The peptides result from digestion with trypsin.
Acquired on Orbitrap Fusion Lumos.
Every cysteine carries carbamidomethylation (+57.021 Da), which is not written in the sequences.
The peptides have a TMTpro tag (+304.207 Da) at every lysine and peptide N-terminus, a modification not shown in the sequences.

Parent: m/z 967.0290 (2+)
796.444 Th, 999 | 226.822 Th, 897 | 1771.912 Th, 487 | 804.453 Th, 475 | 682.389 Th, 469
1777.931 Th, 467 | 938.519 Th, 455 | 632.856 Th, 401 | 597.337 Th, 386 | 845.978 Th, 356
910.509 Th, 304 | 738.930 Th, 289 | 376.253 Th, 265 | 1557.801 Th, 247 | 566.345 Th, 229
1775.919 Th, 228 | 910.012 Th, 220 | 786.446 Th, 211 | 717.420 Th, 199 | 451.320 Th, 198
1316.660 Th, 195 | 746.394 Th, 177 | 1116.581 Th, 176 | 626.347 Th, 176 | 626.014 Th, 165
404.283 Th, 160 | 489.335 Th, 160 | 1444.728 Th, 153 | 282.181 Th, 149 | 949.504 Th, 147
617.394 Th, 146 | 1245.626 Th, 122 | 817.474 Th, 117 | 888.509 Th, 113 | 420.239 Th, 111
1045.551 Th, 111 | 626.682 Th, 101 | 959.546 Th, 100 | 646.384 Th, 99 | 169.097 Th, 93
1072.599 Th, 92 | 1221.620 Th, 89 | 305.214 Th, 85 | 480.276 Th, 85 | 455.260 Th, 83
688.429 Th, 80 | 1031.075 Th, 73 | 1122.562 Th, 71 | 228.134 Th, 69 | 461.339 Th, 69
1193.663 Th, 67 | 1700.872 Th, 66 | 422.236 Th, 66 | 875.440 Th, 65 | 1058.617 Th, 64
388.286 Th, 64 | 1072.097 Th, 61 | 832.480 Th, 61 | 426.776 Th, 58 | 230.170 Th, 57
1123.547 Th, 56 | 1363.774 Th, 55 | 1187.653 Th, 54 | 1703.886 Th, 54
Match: ALQAEAAVEAVAQAMR [99%]
PTMs: only the fixed ones
Chemical formula: C76[13C]7H142N22[15N]2O26S
Monoisotopic mass: 1932.0423 Da
Mass error: +0.6 ppm
Share of listed intensity explained: 20%
Bonds covered: 9 of 15
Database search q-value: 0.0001
Precursor neutral mass: 1932.043 Da
Ions assigned: cleaved tag at 305.21, b1+ at 376.25, a2+ at 461.34, b2+ at 489.34, b3+ at 617.39, b4+ at 688.43, y7+ at 746.39, b5+ at 817.47, y8+ at 875.44, b6+ at 888.51, b7+ at 959.55, y10+ at 1045.55, b8+ at 1058.62, y11+ at 1116.58, b9+ at 1187.65, y12+ at 1245.63, y13+ at 1316.66, y14+ at 1444.73, y15+ at 1557.80